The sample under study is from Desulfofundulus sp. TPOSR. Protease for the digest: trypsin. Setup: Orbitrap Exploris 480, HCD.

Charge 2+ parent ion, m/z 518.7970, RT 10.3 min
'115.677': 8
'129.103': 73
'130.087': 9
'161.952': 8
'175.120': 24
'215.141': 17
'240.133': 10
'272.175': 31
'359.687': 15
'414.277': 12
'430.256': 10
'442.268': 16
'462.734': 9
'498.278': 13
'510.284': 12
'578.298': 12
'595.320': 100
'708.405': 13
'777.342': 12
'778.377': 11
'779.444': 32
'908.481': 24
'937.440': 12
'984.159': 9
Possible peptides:
- KEALPPEPR (99%)
PTMs: none
Molecular formula: C46H77N13O14
Mass error: +7.9 ppm
Explained intensity: 56%
Bond coverage: 6 of 8
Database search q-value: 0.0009
Fragment matches:
y1: 175.12
b2-H2O: 240.13
y2: 272.18
b4: 442.27
parent-NH3^2: 510.28
y5-NH3: 578.30
y5: 595.32
y6: 708.41
y7: 779.44
y8: 908.48